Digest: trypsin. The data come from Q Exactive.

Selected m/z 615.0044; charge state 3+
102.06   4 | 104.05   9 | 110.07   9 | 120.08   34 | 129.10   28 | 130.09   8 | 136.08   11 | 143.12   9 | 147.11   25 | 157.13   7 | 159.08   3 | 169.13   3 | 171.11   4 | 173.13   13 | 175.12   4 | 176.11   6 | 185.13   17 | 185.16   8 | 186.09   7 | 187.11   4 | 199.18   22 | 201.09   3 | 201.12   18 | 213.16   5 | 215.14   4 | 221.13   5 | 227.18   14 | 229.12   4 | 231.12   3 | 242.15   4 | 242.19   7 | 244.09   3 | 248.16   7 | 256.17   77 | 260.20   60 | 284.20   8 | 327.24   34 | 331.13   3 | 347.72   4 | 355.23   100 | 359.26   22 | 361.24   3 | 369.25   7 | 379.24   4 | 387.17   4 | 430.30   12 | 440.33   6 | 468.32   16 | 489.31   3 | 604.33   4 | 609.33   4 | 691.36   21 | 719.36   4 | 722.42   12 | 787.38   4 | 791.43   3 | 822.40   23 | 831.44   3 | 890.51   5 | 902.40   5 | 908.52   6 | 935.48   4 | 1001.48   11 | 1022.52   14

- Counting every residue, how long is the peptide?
  Residues: 16.

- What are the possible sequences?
  KHLTEIVSLMSDQLTK (prob. 0.99)

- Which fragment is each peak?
  * 102.06 = E immonium
* 104.05 = M immonium
* 110.07 = H immonium
* 129.10 = y1-H2O
* 130.09 = y1-NH3
* 147.11 = y1
* 248.16 = y2
* 331.13 = internal-SDQ
* 361.24 = y3
* 379.24 = b3
* 489.31 = y4
* 604.33 = y5
* 609.33 = b5
* 691.36 = y6
* 722.42 = b6
* 822.40 = y7
* 890.51 = b8-H2O
* 908.52 = b8
* 935.48 = y8
* 1022.52 = y9

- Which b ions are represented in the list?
  b3, b5, b6 and b8.

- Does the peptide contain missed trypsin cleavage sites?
  1, on the C-terminal side of K1.

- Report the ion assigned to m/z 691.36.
  Ion y6 is the peak at m/z 691.36: the last 6 residues (SDQLTK), charge 1+.